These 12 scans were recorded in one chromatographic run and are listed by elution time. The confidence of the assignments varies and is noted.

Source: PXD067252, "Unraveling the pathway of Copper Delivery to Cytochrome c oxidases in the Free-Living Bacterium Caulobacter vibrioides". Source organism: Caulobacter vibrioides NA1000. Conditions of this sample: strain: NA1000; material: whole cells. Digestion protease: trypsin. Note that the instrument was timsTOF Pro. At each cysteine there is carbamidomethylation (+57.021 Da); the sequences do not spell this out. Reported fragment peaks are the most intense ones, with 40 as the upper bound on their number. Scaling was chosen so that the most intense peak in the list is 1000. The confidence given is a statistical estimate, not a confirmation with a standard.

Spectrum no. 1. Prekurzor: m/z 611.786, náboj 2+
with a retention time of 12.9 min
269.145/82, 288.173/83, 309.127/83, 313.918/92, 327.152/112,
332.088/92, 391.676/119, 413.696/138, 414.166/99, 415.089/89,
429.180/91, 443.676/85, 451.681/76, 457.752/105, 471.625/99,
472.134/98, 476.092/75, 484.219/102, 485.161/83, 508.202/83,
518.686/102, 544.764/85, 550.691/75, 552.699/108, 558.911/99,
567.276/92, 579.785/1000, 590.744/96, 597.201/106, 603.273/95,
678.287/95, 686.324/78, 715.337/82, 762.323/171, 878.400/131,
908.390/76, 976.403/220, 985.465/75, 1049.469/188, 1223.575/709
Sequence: GRTEGM[Oxidation]NQWK (0.60); alternatively other (0.40)
Peak identities:
269.145/82 unknown, 288.173/83 unknown, 309.127/83 unknown, 313.918/92 unknown, 327.152/112 unknown,
332.088/92 unknown, 391.676/119 unknown, 413.696/138 unknown, 414.166/99 unknown, 415.089/89 unknown,
429.180/91 unknown, 443.676/85 unknown, 451.681/76 unknown, 457.752/105 unknown, 471.625/99 unknown,
472.134/98 unknown, 476.092/75 unknown, 484.219/102 b5-NH3, 485.161/83 unknown, 508.202/83 unknown,
518.686/102 unknown, 544.764/85 unknown, 550.691/75 unknown, 552.699/108 unknown, 558.911/99 unknown,
567.276/92 unknown, 579.785/1000 precursor-CH4SO^2, 590.744/96 unknown, 597.201/106 unknown, 603.273/95 precursor-NH3^2,
678.287/95 unknown, 686.324/78 unknown, 715.337/82 unknown, 762.323/171 b7, 878.400/131 unknown,
908.390/76 y7, 976.403/220 unknown, 985.465/75 unknown, 1049.469/188 unknown, 1223.575/709 unknown

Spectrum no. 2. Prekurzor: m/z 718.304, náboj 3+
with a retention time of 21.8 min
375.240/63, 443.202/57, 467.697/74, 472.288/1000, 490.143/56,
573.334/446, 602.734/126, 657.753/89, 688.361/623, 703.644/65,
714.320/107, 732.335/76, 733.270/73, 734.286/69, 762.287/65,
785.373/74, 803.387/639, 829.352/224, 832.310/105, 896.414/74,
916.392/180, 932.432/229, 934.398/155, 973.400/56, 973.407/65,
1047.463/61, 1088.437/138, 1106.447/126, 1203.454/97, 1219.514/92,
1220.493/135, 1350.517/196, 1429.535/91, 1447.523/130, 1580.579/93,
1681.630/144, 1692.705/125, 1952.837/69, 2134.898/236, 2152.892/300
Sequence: EALM[Oxidation]RDDSGDDEDDTPISR (0.99)
Molecular formula: C83H133N25O40S | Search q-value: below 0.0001 | Source protein: Ribonuclease E (rne, A0A0H3CAR6) | Taxon: Caulobacter vibrioides
Peak identities:
375.240/63 y3, 443.202/57 b4-H2O, 467.697/74 b8^2, 472.288/1000 y4, 490.143/56 unknown,
573.334/446 y5, 602.734/126 b11-NH3^2, 657.753/89 unknown, 688.361/623 y6, 703.644/65 unknown,
714.320/107 b6-H2O, 732.335/76 b6, 733.270/73 b13^2, 734.286/69 unknown, 762.287/65 unknown,
785.373/74 y7-H2O, 803.387/639 y7, 829.352/224 b7-H2O, 832.310/105 b15-H2O^2, 896.414/74 unknown,
916.392/180 b8-H2O, 932.432/229 y8, 934.398/155 b8, 973.400/56 unknown, 973.407/65 b9-H2O,
1047.463/61 y9, 1088.437/138 b10-H2O, 1106.447/126 b10, 1203.454/97 b11-H2O, 1219.514/92 y11,
1220.493/135 unknown, 1350.517/196 b12, 1429.535/91 unknown, 1447.523/130 b13-H2O, 1580.579/93 b14,
1681.630/144 b15, 1692.705/125 y15, 1952.837/69 y17, 2134.898/236 unknown, 2152.892/300 precursor

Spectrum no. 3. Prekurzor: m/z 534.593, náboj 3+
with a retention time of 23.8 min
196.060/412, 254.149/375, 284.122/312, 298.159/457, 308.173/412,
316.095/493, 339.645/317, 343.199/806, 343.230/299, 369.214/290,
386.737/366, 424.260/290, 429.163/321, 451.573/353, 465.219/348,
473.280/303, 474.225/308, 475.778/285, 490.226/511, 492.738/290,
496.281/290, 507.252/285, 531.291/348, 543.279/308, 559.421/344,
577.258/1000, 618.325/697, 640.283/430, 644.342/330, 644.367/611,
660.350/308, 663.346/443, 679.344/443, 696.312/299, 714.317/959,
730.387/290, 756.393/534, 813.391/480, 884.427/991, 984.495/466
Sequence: EM[Oxidation]GIATVAVHSEADR (0.90)
Molecular formula: C65H108N20O25S | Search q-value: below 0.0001 | Source protein: Biotin carboxylase (CCNA_01961, A0A0H3CAS3) | Taxon: Caulobacter vibrioides
Peak identities:
196.060/412 unknown, 254.149/375 unknown, 284.122/312 unknown, 298.159/457 unknown, 308.173/412 int AVH,
316.095/493 b3-H2O, 339.645/317 unknown, 343.199/806 int GIAT, 343.230/299 unknown, 369.214/290 unknown,
386.737/366 unknown, 424.260/290 unknown, 429.163/321 unknown, 451.573/353 unknown, 465.219/348 unknown,
473.280/303 unknown, 474.225/308 unknown, 475.778/285 unknown, 490.226/511 y4, 492.738/290 unknown,
496.281/290 unknown, 507.252/285 unknown, 531.291/348 unknown, 543.279/308 unknown, 559.421/344 unknown,
577.258/1000 y5, 618.325/697 unknown, 640.283/430 unknown, 644.342/330 unknown, 644.367/611 unknown,
660.350/308 unknown, 663.346/443 y13^2, 679.344/443 unknown, 696.312/299 y6-H2O, 714.317/959 y6,
730.387/290 unknown, 756.393/534 unknown, 813.391/480 y7, 884.427/991 y8, 984.495/466 unknown

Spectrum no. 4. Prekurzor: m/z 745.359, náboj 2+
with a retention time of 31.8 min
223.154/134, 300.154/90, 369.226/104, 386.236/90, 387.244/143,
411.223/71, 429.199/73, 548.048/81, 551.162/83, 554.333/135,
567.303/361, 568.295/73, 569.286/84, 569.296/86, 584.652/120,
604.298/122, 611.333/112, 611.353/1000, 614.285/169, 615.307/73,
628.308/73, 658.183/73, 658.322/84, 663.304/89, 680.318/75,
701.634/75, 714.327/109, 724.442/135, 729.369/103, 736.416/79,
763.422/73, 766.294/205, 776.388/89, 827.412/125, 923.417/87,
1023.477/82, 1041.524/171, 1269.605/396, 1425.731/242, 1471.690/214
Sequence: GYIDDVIM[Oxidation]PHGTR (0.90)
Molecular formula: C64H100N18O21S | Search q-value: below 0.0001 | Source protein: Propionyl-CoA carboxylase beta chain (CCNA_02054, A0A0H3CB02) | Taxon: Caulobacter vibrioides
Peak identities:
223.154/134 unknown, 300.154/90 unknown, 369.226/104 unknown, 386.236/90 unknown, 387.244/143 unknown,
411.223/71 unknown, 429.199/73 unknown, 548.048/81 unknown, 551.162/83 unknown, 554.333/135 unknown,
567.303/361 y5, 568.295/73 unknown, 569.286/84 unknown, 569.296/86 unknown, 584.652/120 unknown,
604.298/122 unknown, 611.333/112 unknown, 611.353/1000 unknown, 614.285/169 unknown, 615.307/73 unknown,
628.308/73 unknown, 658.183/73 unknown, 658.322/84 unknown, 663.304/89 b6, 680.318/75 unknown,
701.634/75 unknown, 714.327/109 y6, 724.442/135 unknown, 729.369/103 unknown, 736.416/79 unknown,
763.422/73 y7-CH4SO, 766.294/205 unknown, 776.388/89 b7, 827.412/125 y7, 923.417/87 b8,
1023.477/82 unknown, 1041.524/171 y9, 1269.605/396 y11, 1425.731/242 unknown, 1471.690/214 unknown

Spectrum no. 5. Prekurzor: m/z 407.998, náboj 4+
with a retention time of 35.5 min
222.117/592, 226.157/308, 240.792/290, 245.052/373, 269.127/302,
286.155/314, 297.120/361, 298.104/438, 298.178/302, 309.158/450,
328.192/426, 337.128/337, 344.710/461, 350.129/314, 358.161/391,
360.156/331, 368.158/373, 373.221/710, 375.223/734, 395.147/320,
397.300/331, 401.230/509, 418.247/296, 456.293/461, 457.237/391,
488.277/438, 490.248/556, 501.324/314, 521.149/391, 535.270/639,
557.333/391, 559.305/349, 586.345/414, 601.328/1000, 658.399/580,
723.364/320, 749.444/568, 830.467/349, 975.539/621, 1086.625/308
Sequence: IEAVIKPFKLDEVK (0.90)
Molecular formula: C77H129N17O21 | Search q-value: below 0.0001 | Source protein: Nitrogen regulatory protein P-II (glnB, A0A0H3C8U4) | Taxon: Caulobacter vibrioides
Peak identities:
222.117/592 unknown, 226.157/308 unknown, 240.792/290 unknown, 245.052/373 unknown, 269.127/302 unknown,
286.155/314 unknown, 297.120/361 unknown, 298.104/438 unknown, 298.178/302 unknown, 309.158/450 unknown,
328.192/426 unknown, 337.128/337 unknown, 344.710/461 unknown, 350.129/314 unknown, 358.161/391 int LDE,
360.156/331 unknown, 368.158/373 unknown, 373.221/710 int KPF, 375.223/734 y3, 395.147/320 unknown,
397.300/331 unknown, 401.230/509 unknown, 418.247/296 unknown, 456.293/461 unknown, 457.237/391 unknown,
488.277/438 y8^2, 490.248/556 y4, 501.324/314 unknown, 521.149/391 unknown, 535.270/639 unknown,
557.333/391 unknown, 559.305/349 unknown, 586.345/414 unknown, 601.328/1000 int PFKLD, 658.399/580 y11^2,
723.364/320 unknown, 749.444/568 unknown, 830.467/349 unknown, 975.539/621 y8, 1086.625/308 unknown

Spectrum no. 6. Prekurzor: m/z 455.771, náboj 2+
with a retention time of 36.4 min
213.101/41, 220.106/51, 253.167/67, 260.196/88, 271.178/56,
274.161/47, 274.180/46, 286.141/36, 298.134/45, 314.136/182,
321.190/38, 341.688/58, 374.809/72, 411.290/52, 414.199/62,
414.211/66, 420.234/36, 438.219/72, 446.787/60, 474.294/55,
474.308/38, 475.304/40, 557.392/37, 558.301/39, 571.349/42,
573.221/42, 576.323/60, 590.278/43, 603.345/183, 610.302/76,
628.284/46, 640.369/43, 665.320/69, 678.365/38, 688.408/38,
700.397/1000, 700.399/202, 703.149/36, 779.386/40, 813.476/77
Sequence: LPPIDLSR (0.90)
Molecular formula: C41H71N11O12 | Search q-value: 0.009 | Source protein: Conserved hypothetical membrane protein (CCNA_02920, A0A0H3CB05) | Taxon: Caulobacter vibrioides
Peak identities:
213.101/41 unknown, 220.106/51 unknown, 253.167/67 unknown, 260.196/88 unknown, 271.178/56 unknown,
274.161/47 unknown, 274.180/46 unknown, 286.141/36 unknown, 298.134/45 unknown, 314.136/182 unknown,
321.190/38 unknown, 341.688/58 unknown, 374.809/72 unknown, 411.290/52 unknown, 414.199/62 unknown,
414.211/66 unknown, 420.234/36 unknown, 438.219/72 unknown, 446.787/60 unknown, 474.294/55 unknown,
474.308/38 unknown, 475.304/40 unknown, 557.392/37 unknown, 558.301/39 unknown, 571.349/42 unknown,
573.221/42 unknown, 576.323/60 unknown, 590.278/43 unknown, 603.345/183 y5, 610.302/76 unknown,
628.284/46 unknown, 640.369/43 unknown, 665.320/69 unknown, 678.365/38 unknown, 688.408/38 unknown,
700.397/1000 unknown, 700.399/202 y6, 703.149/36 unknown, 779.386/40 unknown, 813.476/77 unknown

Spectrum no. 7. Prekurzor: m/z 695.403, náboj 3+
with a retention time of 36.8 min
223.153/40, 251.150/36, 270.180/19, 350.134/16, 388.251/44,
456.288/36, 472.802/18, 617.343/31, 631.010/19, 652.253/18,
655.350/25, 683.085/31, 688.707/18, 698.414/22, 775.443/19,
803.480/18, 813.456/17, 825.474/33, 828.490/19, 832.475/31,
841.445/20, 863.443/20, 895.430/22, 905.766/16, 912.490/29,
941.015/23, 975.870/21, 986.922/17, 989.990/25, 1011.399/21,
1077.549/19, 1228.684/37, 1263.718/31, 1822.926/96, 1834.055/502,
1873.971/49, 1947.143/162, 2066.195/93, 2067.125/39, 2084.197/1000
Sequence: HLGLVVRPAQSVELEPLAR (0.90)
Molecular formula: C93H158N28O26 | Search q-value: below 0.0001 | Source protein: Acetyltransferase, GNAT family (CCNA_00859, A0A0H3C7Z7) | Taxon: Caulobacter vibrioides
Peak identities:
223.153/40 a2, 251.150/36 b2, 270.180/19 int GLV, 350.134/16 unknown, 388.251/44 b7^2,
456.288/36 y4, 472.802/18 unknown, 617.343/31 unknown, 631.010/19 unknown, 652.253/18 unknown,
655.350/25 y12^2, 683.085/31 unknown, 688.707/18 unknown, 698.414/22 y6, 775.443/19 unknown,
803.480/18 unknown, 813.456/17 unknown, 825.474/33 unknown, 828.490/19 unknown, 832.475/31 y15^2,
841.445/20 unknown, 863.443/20 unknown, 895.430/22 unknown, 905.766/16 unknown, 912.490/29 unknown,
941.015/23 unknown, 975.870/21 unknown, 986.922/17 unknown, 989.990/25 unknown, 1011.399/21 unknown,
1077.549/19 unknown, 1228.684/37 unknown, 1263.718/31 unknown, 1822.926/96 unknown, 1834.055/502 y17,
1873.971/49 unknown, 1947.143/162 y18, 2066.195/93 unknown, 2067.125/39 unknown, 2084.197/1000 precursor

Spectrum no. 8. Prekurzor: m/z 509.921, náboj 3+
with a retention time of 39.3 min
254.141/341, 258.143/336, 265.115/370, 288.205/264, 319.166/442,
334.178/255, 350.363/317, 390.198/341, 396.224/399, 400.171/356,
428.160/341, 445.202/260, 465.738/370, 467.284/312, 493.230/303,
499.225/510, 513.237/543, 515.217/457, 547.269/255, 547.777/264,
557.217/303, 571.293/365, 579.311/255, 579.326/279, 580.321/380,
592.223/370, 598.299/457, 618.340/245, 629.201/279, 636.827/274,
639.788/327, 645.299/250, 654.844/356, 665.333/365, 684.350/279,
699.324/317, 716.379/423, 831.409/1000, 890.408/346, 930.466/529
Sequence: YGLTYVDHFLDGK (0.99)
Molecular formula: C72H102N16O21 | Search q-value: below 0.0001 | Source protein: TonB-dependent receptor (CCNA_00573, A0A0H3C423) | Taxon: Caulobacter vibrioides
Peak identities:
254.141/341 unknown, 258.143/336 unknown, 265.115/370 unknown, 288.205/264 unknown, 319.166/442 y3,
334.178/255 b3, 350.363/317 unknown, 390.198/341 unknown, 396.224/399 unknown, 400.171/356 unknown,
428.160/341 unknown, 445.202/260 unknown, 465.738/370 y8^2, 467.284/312 unknown, 493.230/303 unknown,
499.225/510 unknown, 513.237/543 unknown, 515.217/457 unknown, 547.269/255 y9^2, 547.777/264 unknown,
557.217/303 unknown, 571.293/365 unknown, 579.311/255 y5, 579.326/279 unknown, 580.321/380 unknown,
592.223/370 unknown, 598.299/457 b5, 618.340/245 unknown, 629.201/279 unknown, 636.827/274 unknown,
639.788/327 unknown, 645.299/250 unknown, 654.844/356 unknown, 665.333/365 unknown, 684.350/279 unknown,
699.324/317 unknown, 716.379/423 y6, 831.409/1000 y7, 890.408/346 unknown, 930.466/529 y8

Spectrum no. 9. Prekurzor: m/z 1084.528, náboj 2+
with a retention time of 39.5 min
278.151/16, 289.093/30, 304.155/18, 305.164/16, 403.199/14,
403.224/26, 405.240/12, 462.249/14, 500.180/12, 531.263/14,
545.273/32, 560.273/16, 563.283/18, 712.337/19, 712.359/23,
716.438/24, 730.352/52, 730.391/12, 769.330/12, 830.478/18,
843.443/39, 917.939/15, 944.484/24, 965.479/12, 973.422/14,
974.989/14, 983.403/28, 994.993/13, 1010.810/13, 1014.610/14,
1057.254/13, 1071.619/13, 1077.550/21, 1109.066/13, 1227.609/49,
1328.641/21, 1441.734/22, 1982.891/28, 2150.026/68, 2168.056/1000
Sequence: YGLQTMCEGGGLANVTIVER (0.90)
Molecular formula: C91H150N26O31S2 | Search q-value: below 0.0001 | Source protein: 3-ketoacyl-CoA thiolase (CCNA_00820, A0A0H3C6D4) | Taxon: Caulobacter vibrioides
Peak identities:
278.151/16 unknown, 289.093/30 unknown, 304.155/18 unknown, 305.164/16 unknown, 403.199/14 unknown,
403.224/26 y3, 405.240/12 unknown, 462.249/14 unknown, 500.180/12 unknown, 531.263/14 unknown,
545.273/32 b5-H2O, 560.273/16 unknown, 563.283/18 b5, 712.337/19 unknown, 712.359/23 unknown,
716.438/24 y6, 730.352/52 unknown, 730.391/12 unknown, 769.330/12 unknown, 830.478/18 y7,
843.443/39 unknown, 917.939/15 y17^2, 944.484/24 unknown, 965.479/12 y18-H2O^2, 973.422/14 unknown,
974.989/14 unknown, 983.403/28 b8, 994.993/13 unknown, 1010.810/13 unknown, 1014.610/14 y9,
1057.254/13 unknown, 1071.619/13 y10, 1077.550/21 unknown, 1109.066/13 unknown, 1227.609/49 unknown,
1328.641/21 unknown, 1441.734/22 unknown, 1982.891/28 unknown, 2150.026/68 unknown, 2168.056/1000 precursor

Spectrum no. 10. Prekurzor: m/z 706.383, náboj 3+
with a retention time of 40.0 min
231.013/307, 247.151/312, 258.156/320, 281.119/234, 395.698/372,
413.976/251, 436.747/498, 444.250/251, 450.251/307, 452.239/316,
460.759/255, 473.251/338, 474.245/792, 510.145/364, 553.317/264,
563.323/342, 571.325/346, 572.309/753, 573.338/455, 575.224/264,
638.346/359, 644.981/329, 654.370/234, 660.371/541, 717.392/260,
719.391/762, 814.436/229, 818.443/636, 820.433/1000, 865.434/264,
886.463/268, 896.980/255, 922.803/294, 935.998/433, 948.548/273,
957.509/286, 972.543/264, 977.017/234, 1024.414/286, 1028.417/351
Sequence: FVIDGKPAAGLEVTFVPGGSR (0.90)
Molecular formula: C97H153N25O28 | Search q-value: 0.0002 | Source protein: DUF4198 domain-containing protein (CCNA_03157, A0A0H3CE32) | Taxon: Caulobacter vibrioides
Peak identities:
231.013/307 unknown, 247.151/312 unknown, 258.156/320 unknown, 281.119/234 unknown, 395.698/372 unknown,
413.976/251 unknown, 436.747/498 unknown, 444.250/251 unknown, 450.251/307 b9^2, 452.239/316 unknown,
460.759/255 unknown, 473.251/338 y5, 474.245/792 unknown, 510.145/364 unknown, 553.317/264 unknown,
563.323/342 unknown, 571.325/346 unknown, 572.309/753 y6, 573.338/455 unknown, 575.224/264 unknown,
638.346/359 unknown, 644.981/329 unknown, 654.370/234 unknown, 660.371/541 b6, 717.392/260 unknown,
719.391/762 y7, 814.436/229 b16-NH3^2, 818.443/636 unknown, 820.433/1000 y8, 865.434/264 unknown,
886.463/268 unknown, 896.980/255 unknown, 922.803/294 unknown, 935.998/433 y19^2, 948.548/273 unknown,
957.509/286 unknown, 972.543/264 unknown, 977.017/234 y20-NH3^2, 1024.414/286 unknown, 1028.417/351 unknown

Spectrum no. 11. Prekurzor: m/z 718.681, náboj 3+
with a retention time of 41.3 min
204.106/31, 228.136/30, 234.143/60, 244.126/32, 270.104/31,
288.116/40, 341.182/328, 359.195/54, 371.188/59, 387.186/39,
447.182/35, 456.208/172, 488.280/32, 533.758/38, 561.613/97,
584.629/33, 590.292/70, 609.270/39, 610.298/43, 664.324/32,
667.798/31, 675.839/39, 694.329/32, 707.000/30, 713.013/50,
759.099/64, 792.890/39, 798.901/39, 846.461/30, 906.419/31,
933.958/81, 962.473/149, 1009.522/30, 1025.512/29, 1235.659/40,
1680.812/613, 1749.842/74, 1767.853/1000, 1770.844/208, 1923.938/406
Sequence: ETGVSPSFDEMKEALDLASK (0.90)
Molecular formula: C92H148N22O35S | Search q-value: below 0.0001 | Source protein: LexA repressor (lexA, Q9A724) | Taxon: Caulobacter vibrioides
Peak identities:
204.106/31 unknown, 228.136/30 unknown, 234.143/60 y2, 244.126/32 unknown, 270.104/31 b3-H2O,
288.116/40 b3, 341.182/328 int GVSP, 359.195/54 unknown, 371.188/59 unknown, 387.186/39 b4,
447.182/35 unknown, 456.208/172 b5-H2O, 488.280/32 unknown, 533.758/38 unknown, 561.613/97 unknown,
584.629/33 unknown, 590.292/70 unknown, 609.270/39 unknown, 610.298/43 unknown, 664.324/32 unknown,
667.798/31 unknown, 675.839/39 unknown, 694.329/32 unknown, 707.000/30 unknown, 713.013/50 precursor-NH3^3,
759.099/64 unknown, 792.890/39 unknown, 798.901/39 unknown, 846.461/30 y8, 906.419/31 unknown,
933.958/81 y17^2, 962.473/149 y18^2, 1009.522/30 unknown, 1025.512/29 unknown, 1235.659/40 unknown,
1680.812/613 y15, 1749.842/74 y16-H2O, 1767.853/1000 y16, 1770.844/208 unknown, 1923.938/406 y18

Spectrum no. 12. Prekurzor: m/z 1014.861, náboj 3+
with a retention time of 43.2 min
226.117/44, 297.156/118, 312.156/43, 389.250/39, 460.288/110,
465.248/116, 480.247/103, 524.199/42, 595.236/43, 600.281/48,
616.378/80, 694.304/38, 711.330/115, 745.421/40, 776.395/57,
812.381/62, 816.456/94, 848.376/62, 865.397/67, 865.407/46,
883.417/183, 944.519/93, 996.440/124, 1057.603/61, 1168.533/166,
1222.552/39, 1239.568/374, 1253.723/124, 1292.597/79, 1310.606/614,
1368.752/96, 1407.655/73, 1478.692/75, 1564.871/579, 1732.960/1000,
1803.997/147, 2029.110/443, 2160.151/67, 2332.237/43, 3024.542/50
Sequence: QPEDAAVTAMPGAAPAPVDPVLQAEGVATLR (0.99)
Molecular formula: C132H216N36O44S | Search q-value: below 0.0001 | Source protein: Tim44-like domain protein (CCNA_03857, A0A0H3CE89) | Taxon: Caulobacter vibrioides
Peak identities:
226.117/44 b2, 297.156/118 int PGAA, 312.156/43 int PVD, 389.250/39 y3, 460.288/110 y4,
465.248/116 int PGAAPA, 480.247/103 int PAPVD, 524.199/42 b5-NH3, 595.236/43 b6-NH3, 600.281/48 unknown,
616.378/80 y6, 694.304/38 b7-NH3, 711.330/115 b7, 745.421/40 y7, 776.395/57 unknown,
812.381/62 b8, 816.456/94 y8, 848.376/62 unknown, 865.397/67 unknown, 865.407/46 b9-H2O,
883.417/183 b9, 944.519/93 y9, 996.440/124 b10-H2O, 1057.603/61 y10, 1168.533/166 b12,
1222.552/39 b13-NH3, 1239.568/374 b13, 1253.723/124 y12, 1292.597/79 b14-H2O, 1310.606/614 b14,
1368.752/96 y13, 1407.655/73 b15, 1478.692/75 b16, 1564.871/579 y15, 1732.960/1000 y17,
1803.997/147 y18, 2029.110/443 y21, 2160.151/67 y22, 2332.237/43 y24, 3024.542/50 unknown